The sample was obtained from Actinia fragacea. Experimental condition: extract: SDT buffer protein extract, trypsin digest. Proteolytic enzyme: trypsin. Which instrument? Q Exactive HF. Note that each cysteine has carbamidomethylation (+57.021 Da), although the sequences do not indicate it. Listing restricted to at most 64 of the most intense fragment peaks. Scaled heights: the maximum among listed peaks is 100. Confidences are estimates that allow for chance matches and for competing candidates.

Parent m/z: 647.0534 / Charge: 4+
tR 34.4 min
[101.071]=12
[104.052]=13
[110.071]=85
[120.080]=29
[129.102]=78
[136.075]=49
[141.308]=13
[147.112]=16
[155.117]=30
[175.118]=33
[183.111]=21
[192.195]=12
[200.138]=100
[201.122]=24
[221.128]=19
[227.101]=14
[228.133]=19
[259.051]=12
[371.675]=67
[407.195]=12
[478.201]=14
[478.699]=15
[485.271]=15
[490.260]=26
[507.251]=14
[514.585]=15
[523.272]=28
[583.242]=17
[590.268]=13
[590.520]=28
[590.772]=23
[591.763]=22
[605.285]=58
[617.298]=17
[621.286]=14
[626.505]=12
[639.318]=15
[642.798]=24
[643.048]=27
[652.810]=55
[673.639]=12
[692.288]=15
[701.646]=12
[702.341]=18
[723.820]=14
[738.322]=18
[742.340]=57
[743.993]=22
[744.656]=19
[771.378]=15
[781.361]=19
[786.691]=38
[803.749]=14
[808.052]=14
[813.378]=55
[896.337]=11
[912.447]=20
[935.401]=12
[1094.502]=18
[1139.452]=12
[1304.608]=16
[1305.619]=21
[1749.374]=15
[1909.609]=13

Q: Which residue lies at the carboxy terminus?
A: Arginine (R)

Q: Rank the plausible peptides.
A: NIKEEDAMNHVAGYTVAHDVSER (0.90)

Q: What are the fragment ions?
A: 175.12 -> y1; 490.26 -> y4; 605.29 -> y5; 742.34 -> y6; 371.68 -> y6²⁺; 813.38 -> y7; 407.20 -> y7²⁺; 912.45 -> y8; 507.25 -> y9²⁺; 617.30 -> y11²⁺; 1304.61 -> y12; 652.81 -> y12²⁺; 702.34 -> y13²⁺; 743.99 -> y20³⁺; 786.69 -> y21³⁺; 590.27 -> y21⁴⁺; 228.13 -> b2; 485.27 -> b4; 591.76 -> b10²⁺; 583.24 -> b10-NH3²⁺; 200.14 -> a2; 642.80 -> precursor-NH3⁴⁺; 183.11 -> TV-H2O internal; 201.12 -> TV internal; 104.05 -> immonium M; 110.07 -> immonium H; 136.08 -> immonium Y; 590.52 -> y21⁴⁺ M+1; 590.77 -> y21⁴⁺ M+2; 643.05 -> precursor-NH3⁴⁺ M+1; 1305.62 -> y12 M+1